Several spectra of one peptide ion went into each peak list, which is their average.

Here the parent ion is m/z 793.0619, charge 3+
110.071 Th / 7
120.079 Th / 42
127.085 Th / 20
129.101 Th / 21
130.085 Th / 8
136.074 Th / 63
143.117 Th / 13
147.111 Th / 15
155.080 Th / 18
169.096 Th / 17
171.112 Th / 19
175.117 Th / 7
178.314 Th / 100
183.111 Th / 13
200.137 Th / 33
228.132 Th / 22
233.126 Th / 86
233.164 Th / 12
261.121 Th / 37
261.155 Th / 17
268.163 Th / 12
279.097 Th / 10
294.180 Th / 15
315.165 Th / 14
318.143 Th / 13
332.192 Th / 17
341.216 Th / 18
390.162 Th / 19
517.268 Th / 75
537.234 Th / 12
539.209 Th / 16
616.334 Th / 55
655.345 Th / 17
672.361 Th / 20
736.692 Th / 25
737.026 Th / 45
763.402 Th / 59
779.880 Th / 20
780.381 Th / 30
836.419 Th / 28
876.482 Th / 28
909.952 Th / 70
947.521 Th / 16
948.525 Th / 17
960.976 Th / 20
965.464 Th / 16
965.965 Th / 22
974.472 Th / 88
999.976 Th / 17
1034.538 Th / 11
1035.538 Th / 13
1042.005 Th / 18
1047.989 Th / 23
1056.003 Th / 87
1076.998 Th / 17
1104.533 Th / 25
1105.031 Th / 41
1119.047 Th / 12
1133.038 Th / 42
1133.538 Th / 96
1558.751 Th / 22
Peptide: QVLFTTPYYDN[Deamidated]SALFVGQQGK
Posterior probability: 99%
Mods: deamidation on N11
Calculated monoisotopic mass: 2376.1638 Da
Share of listed intensity explained: 30%
Bond coverage: 9 of 20
Source protein: Putative ABC transporter arginine-binding protein 2 (artI, P30859)
Protein positions: 97-117
Taxon: Escherichia coli
Residues the ladder does not order: Q1-V2, F4-S12, G17-Q18, Q19-G20
Peak labels:
y5+: 517.268
imm(Y): 136.074
y7+: 763.402
y6+: 616.334
imm(F): 120.079
a2+: 200.137
y8+: 876.482
b2+: 228.132
y1-H2O+: 129.101
b6-H2O+: 672.361
b3+: 341.216
y3+: 332.192
y9+ isotope: 948.525
y9+: 947.521
internal-PYYD: 539.209
y1+: 147.111
y3-NH3+: 315.165
y1-NH3+: 130.085

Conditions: This sample is of Escherichia coli origin. The method of fragmentation was HCD.